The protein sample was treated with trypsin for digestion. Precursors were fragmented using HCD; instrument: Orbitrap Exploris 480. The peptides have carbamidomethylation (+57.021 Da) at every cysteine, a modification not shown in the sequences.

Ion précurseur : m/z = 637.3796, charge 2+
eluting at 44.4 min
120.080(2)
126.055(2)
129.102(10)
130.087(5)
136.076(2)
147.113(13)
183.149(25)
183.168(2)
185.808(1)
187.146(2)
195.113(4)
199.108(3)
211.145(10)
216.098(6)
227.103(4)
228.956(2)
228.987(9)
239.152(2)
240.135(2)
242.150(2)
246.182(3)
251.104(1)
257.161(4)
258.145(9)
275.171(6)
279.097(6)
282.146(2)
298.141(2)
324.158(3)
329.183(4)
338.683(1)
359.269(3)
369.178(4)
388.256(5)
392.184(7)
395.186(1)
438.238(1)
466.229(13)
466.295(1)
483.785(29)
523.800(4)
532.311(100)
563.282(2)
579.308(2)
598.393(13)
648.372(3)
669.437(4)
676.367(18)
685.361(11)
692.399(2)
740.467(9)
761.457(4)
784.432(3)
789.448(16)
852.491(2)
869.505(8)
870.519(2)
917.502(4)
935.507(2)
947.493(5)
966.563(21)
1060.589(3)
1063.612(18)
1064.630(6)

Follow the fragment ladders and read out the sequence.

Precursor record: m/z 637.3796 | charge 2+ | neutral mass 1272.745 Da.

We read the y series from the C-terminus, starting from water plus a proton (19.018):
y1 147.113: +128.095 = K
y2 275.171: +128.058 = Q
y3 388.256: +113.085 = L/I
y5 598.393: +210.137 = perhaps L/I + P (order unknown)
y6 669.437: +71.044 = A
y7 740.467: +71.030 = A
y8 869.505: +129.038 = E
y9 966.563: +97.058 = P
y10 1063.612: +97.049 = P
MH+ - last y ion: 210.14 = perhaps L/I + P (order unknown)

Take a proton (1.007) as the start and read the b series from the N-terminus:
b2 211.145: +210.138 = perhaps L/I + P (order unknown)
b? 676.367: +465.222 = residues not identified by this step

What the steps support is [210.138 Da]PPEAA[210.137 Da]LQK; they leave the rest open. L = Leu or Ile.

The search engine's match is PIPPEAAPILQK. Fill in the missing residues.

210.138 Da is PI, whose residues add up to 210.137.
210.137 Da is PI, whose residues add up to 210.137.
Peptide mass: 1272.744 Da (calculated).

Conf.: secure
Peaks accounted for: y10^2+ = 532.311, y9^2+ = 483.785, a2 = 183.149, y9 = 966.563, b7 = 676.367, y10 = 1063.612, PPEAA internal = 466.229, y1 = 147.113, y5 = 598.393, y1-H2O = 129.102, b2 = 211.145, y2-NH3 = 258.145, y7 = 740.467, y8 = 869.505, y2 = 275.171, y1-NH3 = 130.087, y3 = 388.256, y10-NH3^2+ = 523.800, y2-H2O = 257.161, PEAA internal = 369.178, PE internal = 227.103, PP internal = 195.113, y6 = 669.437, PE-CO internal = 199.108, a7 = 648.372, PPE internal = 324.158, PPEAAP internal = 563.282, AAP internal = 240.135, PEA internal = 298.141, LQ internal = 242.150, y8-NH3 = 852.491